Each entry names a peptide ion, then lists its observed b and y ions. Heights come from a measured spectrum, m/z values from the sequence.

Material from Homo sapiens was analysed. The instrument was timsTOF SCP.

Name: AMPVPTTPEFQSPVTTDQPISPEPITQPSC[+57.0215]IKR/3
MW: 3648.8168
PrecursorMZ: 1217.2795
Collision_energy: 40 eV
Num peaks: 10
300.138 53 b3
399.206 91 b4
496.259 92 b5
597.307 52 b6
698.354 73 b7
713.380 60 y12++
756.896 58 y13++
760.413 100 y6
861.964 29 y15++
925.993 47 y16++

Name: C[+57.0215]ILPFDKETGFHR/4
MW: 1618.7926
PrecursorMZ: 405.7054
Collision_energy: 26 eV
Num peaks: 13
274.122 66 b2
312.178 27 y2
459.246 100 y3
484.259 9 b4
516.268 46 y4
568.778 58 y9++
617.304 91 y10++
617.315 46 y5
730.388 22 y12++
746.354 22 b6
746.358 49 y6
874.449 33 b7
989.480 38 y8

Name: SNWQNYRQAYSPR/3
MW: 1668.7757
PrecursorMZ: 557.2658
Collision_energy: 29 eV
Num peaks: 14
272.172 29 y2
359.204 30 y3
388.162 17 b3
439.236 39 y7++
475.217 54 b7++
516.220 15 b4
520.767 38 y8++
522.267 18 y4
577.789 32 y9++
593.304 10 y5
641.818 51 y10++
721.363 13 y6
734.858 100 y11++
791.879 20 y12++

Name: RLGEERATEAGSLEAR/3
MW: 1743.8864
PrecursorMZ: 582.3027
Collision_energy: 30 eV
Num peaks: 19
246.156 44 y2
371.204 65 b6++
375.199 58 y3
456.257 32 b4
521.767 84 b9++
557.286 55 b10++
575.315 55 y5
580.805 46 y11++
585.299 60 b5
585.797 40 b11++
629.313 48 b12++
632.336 39 y6
645.326 28 y12++
685.855 53 b13++
703.373 61 y7
738.358 50 y14++
750.376 100 b14++
785.895 61 b15++
933.464 35 y9

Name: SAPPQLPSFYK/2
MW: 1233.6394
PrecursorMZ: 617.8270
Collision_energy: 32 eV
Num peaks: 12
256.129 66 b3
310.176 79 y2
353.182 12 b4
457.245 57 y3
481.241 54 b5
544.277 28 y4
594.325 31 b6
641.329 63 y5
754.413 80 y6
882.472 57 y7
979.525 100 y8
1076.578 55 y9

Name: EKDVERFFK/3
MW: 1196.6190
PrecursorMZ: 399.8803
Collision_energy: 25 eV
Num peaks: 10
294.181 100 y2
363.700 74 y5++
373.172 43 b3
379.196 57 b6++
441.250 36 y3
470.748 95 y7++
597.351 36 y4
601.283 33 b5
726.393 45 y5
825.462 40 y6

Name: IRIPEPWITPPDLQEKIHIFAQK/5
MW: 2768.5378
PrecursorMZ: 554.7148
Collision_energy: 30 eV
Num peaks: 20
270.192 43 b2
346.208 52 y3
372.214 71 y6++
383.277 63 b3
428.756 69 y7++
480.329 38 b4
493.277 33 y4
606.361 51 y5
609.372 100 b5
677.896 55 y11++
706.425 19 b6
708.388 26 b12++
735.409 48 y12++
743.420 22 y6
783.936 62 y13++
832.462 34 y14++
856.504 41 y7
892.504 56 b7
893.480 40 b15++
984.599 31 y8

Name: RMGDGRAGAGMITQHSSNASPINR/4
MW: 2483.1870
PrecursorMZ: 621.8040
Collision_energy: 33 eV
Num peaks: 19
289.162 60 y2
345.170 53 b3
402.246 56 y3
436.711 62 b9++
460.197 63 b4
465.222 43 b10++
499.299 49 y4
530.742 60 b11++
541.771 27 y10++
586.331 100 y5
587.284 46 b12++
637.808 81 b13++
657.368 36 y6
701.838 87 b14++
712.866 50 y13++
771.411 29 y7
858.443 33 y8
945.475 19 y9
1082.534 8 y10